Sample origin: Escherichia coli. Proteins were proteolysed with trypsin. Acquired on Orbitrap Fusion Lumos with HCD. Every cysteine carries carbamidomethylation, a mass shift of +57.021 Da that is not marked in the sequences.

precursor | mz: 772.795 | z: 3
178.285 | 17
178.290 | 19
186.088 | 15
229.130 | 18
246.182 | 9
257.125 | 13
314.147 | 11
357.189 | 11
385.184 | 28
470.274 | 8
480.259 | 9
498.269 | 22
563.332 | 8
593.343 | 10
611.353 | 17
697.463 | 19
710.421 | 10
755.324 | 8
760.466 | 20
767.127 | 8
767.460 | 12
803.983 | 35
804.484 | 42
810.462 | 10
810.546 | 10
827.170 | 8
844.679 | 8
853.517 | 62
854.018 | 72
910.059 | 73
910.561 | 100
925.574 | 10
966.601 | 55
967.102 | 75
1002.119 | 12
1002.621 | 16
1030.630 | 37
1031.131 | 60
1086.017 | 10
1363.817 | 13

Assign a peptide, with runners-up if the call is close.
* AGGAGALLVSRPLDIDLPQLIVK: 99%

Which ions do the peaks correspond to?
186.088 = b3, 229.130 = a4, 246.182 = y2, 257.125 = b4, 314.147 = b5, 357.189 = a6, 385.184 = b6, 470.274 = a7, 480.259 = b7-18, 498.269 = b7, 593.343 = b8-18, 611.353 = b8, 697.463 = y6, 710.421 = b9, 760.466 = y13^2, 767.127 = precursor-17^3, 767.460 = precursor-17^3 13C, 803.983 = y14^2, 804.484 = y14^2 13C, 810.462 = b17^2, 810.546 = y7, 853.517 = y15^2, 854.018 = y15^2 13C, 910.059 = y16^2, 910.561 = y16^2 13C, 925.574 = y8, 966.601 = y17^2, 967.102 = y17^2 13C, 1002.119 = y18^2, 1002.621 = y18^2 13C, 1030.630 = y19^2, 1031.131 = y19^2 13C, 1363.817 = y12

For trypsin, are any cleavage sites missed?
No.